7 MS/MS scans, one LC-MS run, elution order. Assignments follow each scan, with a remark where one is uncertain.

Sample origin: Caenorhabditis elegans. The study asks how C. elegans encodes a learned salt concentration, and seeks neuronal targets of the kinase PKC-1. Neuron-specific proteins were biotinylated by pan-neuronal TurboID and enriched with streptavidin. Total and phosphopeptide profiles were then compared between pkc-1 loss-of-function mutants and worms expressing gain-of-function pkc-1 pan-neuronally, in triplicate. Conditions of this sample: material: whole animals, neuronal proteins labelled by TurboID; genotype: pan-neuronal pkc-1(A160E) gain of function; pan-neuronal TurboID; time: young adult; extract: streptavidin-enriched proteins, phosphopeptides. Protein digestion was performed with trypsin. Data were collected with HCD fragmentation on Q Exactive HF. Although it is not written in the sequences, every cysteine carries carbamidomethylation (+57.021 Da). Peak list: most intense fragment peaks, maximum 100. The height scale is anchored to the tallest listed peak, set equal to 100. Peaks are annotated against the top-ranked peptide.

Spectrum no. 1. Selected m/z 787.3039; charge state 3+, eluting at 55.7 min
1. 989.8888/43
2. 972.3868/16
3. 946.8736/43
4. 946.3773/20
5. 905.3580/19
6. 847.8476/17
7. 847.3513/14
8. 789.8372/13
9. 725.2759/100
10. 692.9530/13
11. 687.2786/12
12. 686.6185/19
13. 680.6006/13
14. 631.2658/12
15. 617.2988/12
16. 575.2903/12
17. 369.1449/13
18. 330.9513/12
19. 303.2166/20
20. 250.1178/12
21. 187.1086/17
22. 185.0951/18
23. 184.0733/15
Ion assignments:
303.22  y2 +RK
617.30  y10²⁺
789.84  y13²⁺ +DDD
847.35  y14²⁺ +D
725.28  y18³⁺
187.11  b2 +VS
946.38  y16-H3PO4²⁺
847.85  y14²⁺ isotope
946.87  y16-H3PO4²⁺ isotope
Matches:
1. VSPST[+79.9663]DDDDDEGEEEKNDRK	possible
2. VSPS[+79.9663]TDDDDDEGEEEKNDRK	unlikely
Species: Caenorhabditis elegans

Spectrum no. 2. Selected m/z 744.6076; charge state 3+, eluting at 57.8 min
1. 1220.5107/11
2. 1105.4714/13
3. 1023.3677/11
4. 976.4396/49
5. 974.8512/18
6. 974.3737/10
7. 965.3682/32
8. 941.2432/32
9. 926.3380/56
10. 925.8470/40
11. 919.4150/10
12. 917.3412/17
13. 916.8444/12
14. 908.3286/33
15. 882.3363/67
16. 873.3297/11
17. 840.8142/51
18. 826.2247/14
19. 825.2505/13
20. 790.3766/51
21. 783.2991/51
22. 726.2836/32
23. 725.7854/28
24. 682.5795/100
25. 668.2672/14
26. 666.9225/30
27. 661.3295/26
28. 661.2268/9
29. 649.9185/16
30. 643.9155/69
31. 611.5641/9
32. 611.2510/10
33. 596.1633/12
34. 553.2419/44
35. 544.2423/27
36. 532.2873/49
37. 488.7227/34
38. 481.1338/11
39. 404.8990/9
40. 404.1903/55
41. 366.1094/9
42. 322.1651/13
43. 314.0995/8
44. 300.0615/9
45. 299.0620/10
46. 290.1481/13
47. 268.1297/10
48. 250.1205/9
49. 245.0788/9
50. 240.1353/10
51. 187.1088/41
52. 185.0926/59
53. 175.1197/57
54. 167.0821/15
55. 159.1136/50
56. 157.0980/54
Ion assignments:
175.12  y1 +R
290.15  y2 +D
404.19  y3 +N
532.29  y4 +K
661.33  y5 +E
790.38  y6 +E
919.42  y7 +E
976.44  y8 +G
488.72  y8²⁺
1105.47  y9 +E
553.24  y9²⁺
1220.51  y10 +D
668.27  y11²⁺ +D
725.79  y12²⁺ +D
783.30  y13²⁺ +D
840.81  y14²⁺ +D
1023.37  y17²⁺ +PST[+79.9663]
682.58  y17³⁺
187.11  b2 +VS
322.17  y5-H2O²⁺
544.24  y9-H2O²⁺
882.34  y15-H3PO4²⁺
925.85  y16-H3PO4²⁺
974.37  y17-H3PO4²⁺
159.11  a2
157.10  internal SP-CO
167.08  internal SP-H2O
185.09  internal SP
245.08  internal DE
366.11  internal PST[+79.9663]
481.13  internal PST[+79.9663]D
596.16  internal PST[+79.9663]DD
726.28  y12²⁺ isotope
Matches:
1. VSPST[+79.9663]DDDDDEGEEEKNDR	likely
2. VSPS[+79.9663]TDDDDDEGEEEKNDR	unlikely
Species: Caenorhabditis elegans

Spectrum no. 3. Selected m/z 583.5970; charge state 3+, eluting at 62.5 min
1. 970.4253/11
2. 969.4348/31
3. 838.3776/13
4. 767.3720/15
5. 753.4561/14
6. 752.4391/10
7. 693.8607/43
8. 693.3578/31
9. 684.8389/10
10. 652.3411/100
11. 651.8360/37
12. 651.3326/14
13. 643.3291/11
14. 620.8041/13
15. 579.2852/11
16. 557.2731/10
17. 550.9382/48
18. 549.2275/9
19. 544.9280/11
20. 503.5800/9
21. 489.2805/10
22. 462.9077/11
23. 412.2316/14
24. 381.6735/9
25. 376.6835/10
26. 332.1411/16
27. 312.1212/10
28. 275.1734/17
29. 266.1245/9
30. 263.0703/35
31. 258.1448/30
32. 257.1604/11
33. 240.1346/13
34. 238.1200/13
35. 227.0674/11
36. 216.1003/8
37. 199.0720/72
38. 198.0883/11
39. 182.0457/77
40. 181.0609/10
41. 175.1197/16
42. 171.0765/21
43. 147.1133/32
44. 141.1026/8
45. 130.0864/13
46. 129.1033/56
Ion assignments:
175.12  y1 +R
489.28  y4 +SVQ
652.34  y5 +Y
767.37  y6 +D
969.43  y8 +SD
549.23  b9²⁺
332.14  b5-H2O²⁺
381.67  b6-H2O²⁺
550.94  precursor-H3PO4³⁺
Matches:
1. RRSNS[+79.9663]VSDDYSVQR	possible
2. RRS[+79.9663]NSVSDDYSVQR	unlikely
3. RRSNSVS[+79.9663]DDYSVQR	unlikely
Species: Caenorhabditis elegans

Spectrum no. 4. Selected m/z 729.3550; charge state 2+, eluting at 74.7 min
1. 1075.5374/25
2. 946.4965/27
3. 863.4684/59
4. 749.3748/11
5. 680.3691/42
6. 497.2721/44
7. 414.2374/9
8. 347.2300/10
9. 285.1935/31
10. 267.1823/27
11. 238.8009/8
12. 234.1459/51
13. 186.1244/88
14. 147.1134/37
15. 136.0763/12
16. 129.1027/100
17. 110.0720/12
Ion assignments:
147.11  y1 +K
234.15  y2 +S
347.23  y3 +L
863.47  y7
186.12  b2 +GK
285.19  b3 +V
414.24  b4 +E
129.10  y1-H2O
946.50  y8-H3PO4
1075.54  y9-H3PO4
267.18  b3-H2O
497.27  b5-H3PO4
680.37  precursor-H3PO4²⁺
136.08  Imm-Y
Matches:
1. GKVET[+79.9663]PQQYLSK	confident
Calculated mass: 1456.6963 Da | Mass error: -0.6 ppm | Species: Caenorhabditis elegans

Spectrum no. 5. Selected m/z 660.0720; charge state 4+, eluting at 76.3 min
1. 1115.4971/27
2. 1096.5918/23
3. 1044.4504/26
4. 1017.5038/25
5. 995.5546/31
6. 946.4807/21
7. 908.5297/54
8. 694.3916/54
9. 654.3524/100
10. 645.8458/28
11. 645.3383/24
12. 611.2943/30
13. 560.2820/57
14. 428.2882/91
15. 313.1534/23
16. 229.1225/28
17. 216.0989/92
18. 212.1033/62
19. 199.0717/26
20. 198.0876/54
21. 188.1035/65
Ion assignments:
428.29  y4
694.39  y6 +EH
908.53  y8 +TI
995.55  y9 +S
654.35  y12²⁺ +PNT
216.10  b2 +NT
645.85  y12-NH3²⁺
198.09  b2-H2O
199.07  b2-NH3
188.10  a2
212.10  internal PN
313.15  internal PNT
Matches:
1. NTAGTERPPAS[+79.9663]PAPNTSTIEHPLAK	likely
2. NTAGT[+79.9663]ERPPASPAPNTSTIEHPLAK	unlikely
Species: Caenorhabditis elegans

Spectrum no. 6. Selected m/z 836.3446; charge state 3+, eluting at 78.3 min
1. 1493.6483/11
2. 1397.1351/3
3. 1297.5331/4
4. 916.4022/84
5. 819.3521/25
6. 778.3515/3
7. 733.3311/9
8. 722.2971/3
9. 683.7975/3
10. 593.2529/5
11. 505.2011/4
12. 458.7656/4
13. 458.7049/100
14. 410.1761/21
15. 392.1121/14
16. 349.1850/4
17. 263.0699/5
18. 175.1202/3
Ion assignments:
175.12  y1 +R
349.19  y3 +SS
593.25  y5 +ED
722.30  y6 +E
819.35  y7 +P
410.18  y7²⁺
916.40  y8 +P
458.70  y8²⁺
263.07  b2 +M[+15.9949]D
392.11  b3 +E
505.20  b4 +L
1297.53  b11-H3PO4
1493.65  b13-H3PO4
Matches:
1. M[+15.9949]DELEKYSSES[+79.9663]PVPPEEDSSR	likely
2. M[+15.9949]DELEKYSS[+79.9663]ESPVPPEEDSSR	unlikely
3. M[+15.9949]DELEKYS[+79.9663]SESPVPPEEDSSR	unlikely
Species: Caenorhabditis elegans

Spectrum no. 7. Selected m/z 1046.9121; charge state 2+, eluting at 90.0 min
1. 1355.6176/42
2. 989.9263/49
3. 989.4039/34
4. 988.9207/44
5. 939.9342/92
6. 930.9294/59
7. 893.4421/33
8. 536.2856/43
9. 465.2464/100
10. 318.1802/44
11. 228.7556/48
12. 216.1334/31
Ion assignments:
318.18  y3 +GNK
465.25  y4 +F
536.29  y5 +A
893.44  y8 +EDI
1355.62  y12
216.13  b2 +KS
Matches:
1. KSS[+79.9663]TSS[+79.9663]PSYDEDIAFGNK	unlikely
2. KSSTS[+79.9663]S[+79.9663]PSYDEDIAFGNK	unlikely
3. KSST[+79.9663]SS[+79.9663]PSYDEDIAFGNK	unlikely
4. KS[+79.9663]STSS[+79.9663]PSYDEDIAFGNK	unlikely